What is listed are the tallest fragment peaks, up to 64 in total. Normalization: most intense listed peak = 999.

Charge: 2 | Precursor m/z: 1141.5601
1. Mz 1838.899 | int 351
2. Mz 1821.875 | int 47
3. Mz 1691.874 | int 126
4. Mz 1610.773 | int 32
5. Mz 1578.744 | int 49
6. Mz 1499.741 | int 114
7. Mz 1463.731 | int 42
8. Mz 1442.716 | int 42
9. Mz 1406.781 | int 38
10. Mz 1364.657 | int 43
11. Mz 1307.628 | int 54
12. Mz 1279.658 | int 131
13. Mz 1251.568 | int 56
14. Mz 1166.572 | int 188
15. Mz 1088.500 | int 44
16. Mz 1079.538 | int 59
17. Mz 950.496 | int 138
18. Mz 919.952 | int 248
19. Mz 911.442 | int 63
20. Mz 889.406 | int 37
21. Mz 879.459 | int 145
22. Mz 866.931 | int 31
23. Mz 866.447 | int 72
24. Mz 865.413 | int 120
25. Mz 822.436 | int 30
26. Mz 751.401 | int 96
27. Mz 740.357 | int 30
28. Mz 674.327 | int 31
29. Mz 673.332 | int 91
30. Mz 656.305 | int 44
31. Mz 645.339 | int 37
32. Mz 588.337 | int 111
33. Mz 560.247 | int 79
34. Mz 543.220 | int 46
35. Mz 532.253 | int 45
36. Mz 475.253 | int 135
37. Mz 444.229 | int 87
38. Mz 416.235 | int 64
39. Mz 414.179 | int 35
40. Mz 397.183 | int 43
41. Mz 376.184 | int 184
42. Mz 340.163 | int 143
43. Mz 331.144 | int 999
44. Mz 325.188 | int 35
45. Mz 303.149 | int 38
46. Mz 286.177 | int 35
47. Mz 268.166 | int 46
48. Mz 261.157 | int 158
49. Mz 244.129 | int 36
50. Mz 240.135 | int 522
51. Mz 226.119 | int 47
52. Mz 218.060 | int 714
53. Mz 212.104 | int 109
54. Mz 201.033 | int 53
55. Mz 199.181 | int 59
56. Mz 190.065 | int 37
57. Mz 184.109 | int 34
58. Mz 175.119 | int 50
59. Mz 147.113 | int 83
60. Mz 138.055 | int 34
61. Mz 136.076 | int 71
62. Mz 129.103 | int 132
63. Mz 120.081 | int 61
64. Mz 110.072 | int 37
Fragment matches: 129.103 y(1)-H2O, 136.076 imm(Y), 147.113 y(1), 184.109 internal-PN-CO, 190.065 a(2), 212.104 internal-PN, 218.060 b(2), 244.129 y(2)-NH3, 261.157 y(2), 303.149 a(3), 325.188 internal-IPN, 331.144 b(3), 340.163 internal-PNQ, 376.184 y(3), 397.183 internal-PNQG, 416.235 a(4), 444.229 b(4), 475.253 y(4), 560.247 internal-PNQGY, 588.337 y(5), 673.332 internal-PNQGYL, 751.401 y(6), 822.436 y(7), 879.459 y(8), 911.442 y(17)-NH3++, 919.952 y(17)++, 950.496 y(9), 1079.538 y(10), 1166.572 y(11), 1279.658 y(12), 1442.716 y(13), 1499.741 y(14), 1610.773 y(15)-NH3, 1821.875 y(17)-NH3, 1838.899 y(17)
Putative IDs: {"GC[Carbamidomethyl]LIPNQGYLSEAGAYLVDNK": "99%"}
PTMs: carbamidomethylation on C2; Elemental formula: C100H156N26O33S; Theoretical neutral mass: 2281.1049 Da; Protein match: Phosphatidylinositol 4-kinase type 2-beta (PI4K2B, Q8TCG2); Protein positions: 178-198; Species: Homo sapiens; Neutral mass: 2281.106 Da; Order not shown by the fragments: G1-C2, P5-Q7

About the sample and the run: Organism(s): Homo sapiens. Experimental condition: material: bladder tissue; method: LC-MS/MS, Q Exactive HF. Protein cleavage by trypsin. Peptide fragmentation: HCD.